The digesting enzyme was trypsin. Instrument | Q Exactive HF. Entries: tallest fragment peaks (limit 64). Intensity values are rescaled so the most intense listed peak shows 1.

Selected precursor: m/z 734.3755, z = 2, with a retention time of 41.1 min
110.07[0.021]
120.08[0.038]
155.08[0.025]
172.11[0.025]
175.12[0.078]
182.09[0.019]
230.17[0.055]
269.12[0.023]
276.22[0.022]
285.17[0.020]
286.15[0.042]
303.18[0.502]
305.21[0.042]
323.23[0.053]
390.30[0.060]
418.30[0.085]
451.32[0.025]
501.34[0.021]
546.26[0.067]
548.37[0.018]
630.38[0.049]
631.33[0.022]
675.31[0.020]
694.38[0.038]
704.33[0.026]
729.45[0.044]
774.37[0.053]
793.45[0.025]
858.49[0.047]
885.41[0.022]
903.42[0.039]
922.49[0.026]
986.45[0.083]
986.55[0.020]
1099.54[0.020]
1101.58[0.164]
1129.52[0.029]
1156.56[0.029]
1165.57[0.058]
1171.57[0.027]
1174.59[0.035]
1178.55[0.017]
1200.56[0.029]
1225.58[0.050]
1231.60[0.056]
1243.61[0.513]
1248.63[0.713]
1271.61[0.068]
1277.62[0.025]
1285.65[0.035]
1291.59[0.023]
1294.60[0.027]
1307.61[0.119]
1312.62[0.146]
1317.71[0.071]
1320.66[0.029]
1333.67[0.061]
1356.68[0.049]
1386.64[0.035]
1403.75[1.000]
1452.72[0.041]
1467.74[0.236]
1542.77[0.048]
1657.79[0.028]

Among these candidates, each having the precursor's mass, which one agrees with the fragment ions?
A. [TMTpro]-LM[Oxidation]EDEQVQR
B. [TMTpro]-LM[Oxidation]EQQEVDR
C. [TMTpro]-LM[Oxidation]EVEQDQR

The answer is C. b and y ions that find a matching peak: 7 for A, 5 for B and 11 for C.

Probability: 0.99
Fragment annotation: 175.12 -> y1, 303.18 -> y2, 546.26 -> y4, 675.31 -> y5, 774.37 -> y6, 903.42 -> y7, 418.30 -> b1, 694.38 -> b3, 793.45 -> b4, 922.49 -> b5, 1165.57 -> b7, 285.17 -> y2-H2O, 286.15 -> y2-NH3, 885.41 -> y7-H2O, 986.45 -> y8-CH4SO, 501.34 -> b2-CH4SO, 630.38 -> b3-CH4SO, 729.45 -> b4-CH4SO, 858.49 -> b5-CH4SO, 986.55 -> b6-CH4SO, 1101.58 -> b7-CH4SO, 390.30 -> a1, 1467.74 -> parent, 305.21 -> whole tag